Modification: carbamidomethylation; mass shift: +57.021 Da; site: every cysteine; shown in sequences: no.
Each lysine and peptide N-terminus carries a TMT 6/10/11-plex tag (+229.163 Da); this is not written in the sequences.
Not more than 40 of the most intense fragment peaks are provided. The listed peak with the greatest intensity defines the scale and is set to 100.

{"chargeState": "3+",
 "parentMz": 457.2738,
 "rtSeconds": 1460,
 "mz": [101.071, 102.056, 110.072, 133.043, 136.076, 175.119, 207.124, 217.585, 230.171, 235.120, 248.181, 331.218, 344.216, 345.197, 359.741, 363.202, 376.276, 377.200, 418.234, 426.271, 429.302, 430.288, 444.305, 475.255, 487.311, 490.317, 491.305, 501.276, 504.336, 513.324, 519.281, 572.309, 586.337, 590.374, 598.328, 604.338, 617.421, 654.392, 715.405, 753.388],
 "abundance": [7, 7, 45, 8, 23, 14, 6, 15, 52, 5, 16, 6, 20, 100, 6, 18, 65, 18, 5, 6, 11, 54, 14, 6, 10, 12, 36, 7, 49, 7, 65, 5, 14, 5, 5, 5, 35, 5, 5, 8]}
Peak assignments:
  101.071 imm. Q
  110.072 imm. H
  230.171 cleaved tag
  376.276 y1
  377.200 b5²⁺
  418.234 b2
  426.271 y5²⁺
  487.311 y2-NH3
  501.276 b3-H2O
  504.336 y2
  519.281 b3
  598.328 b4-H2O
  617.421 y3
  753.388 b5
Sequences that fit: {"MGTPHLQK": "secure"}
Mods: only the fixed ones
Formula: C55[13C]8H106N14[15N]2O15S
Theoretical neutral mass: 1368.7953 Da
Observed mass: 1368.800 Da
Residues the ladder does not order: M1-G2, P4-H5

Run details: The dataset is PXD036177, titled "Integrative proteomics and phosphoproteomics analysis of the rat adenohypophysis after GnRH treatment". The analysed material came from Rattus norvegicus. Adenohypophysis lysed in 8 M urea, reduced, alkylated, trypsin digested, TMT labelled, high-pH reverse-phase fractionated, IMAC phosphopeptide enrichment; EASY-nLC 1200 nanoLC coupled to Q Exactive HF-X, DDA, MaxQuant. Sample details: material: adenohypophysis; multiplexed conditions: negative control and GnRH (gonadorelin) treated. The digesting enzyme was trypsin. Frag. method: HCD.